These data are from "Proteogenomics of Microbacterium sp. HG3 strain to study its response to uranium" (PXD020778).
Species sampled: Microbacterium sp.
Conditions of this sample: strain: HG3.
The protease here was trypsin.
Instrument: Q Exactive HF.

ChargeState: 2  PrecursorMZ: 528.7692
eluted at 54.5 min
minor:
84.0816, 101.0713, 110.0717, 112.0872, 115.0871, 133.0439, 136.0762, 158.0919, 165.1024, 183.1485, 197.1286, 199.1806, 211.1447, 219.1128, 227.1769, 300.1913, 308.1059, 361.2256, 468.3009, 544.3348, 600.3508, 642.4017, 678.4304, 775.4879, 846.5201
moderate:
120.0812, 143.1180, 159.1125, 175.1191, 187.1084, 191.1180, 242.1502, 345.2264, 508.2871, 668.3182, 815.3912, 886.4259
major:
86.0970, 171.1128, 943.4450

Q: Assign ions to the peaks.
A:
86.0970: immonium L/I
112.0872: immonium R-17
120.0812: immonium F
133.0439: immonium C(cam)
136.0762: immonium Y
143.1180: a2
158.0919: y1-17
171.1128: b2
175.1191: y1
191.1180: AF-28 internal
219.1128: AF internal
242.1502: b3
308.1059: FC[Carbamidomethyl] internal
345.2264: y3
508.2871: y4
668.3182: y5
815.3912: y6
886.4259: y7
943.4450: y8

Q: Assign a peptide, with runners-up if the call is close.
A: IGAFC[Carbamidomethyl]YGIR - confident

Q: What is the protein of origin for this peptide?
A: Alanine racemase (NMQ05_08400, A0ACD4BA76, Microbacterium maritypicum), residues 219 to 227 (other genes whose proteins hold it: 3).

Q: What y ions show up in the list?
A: y1, y3, y4, y5, y6, y7 and y8.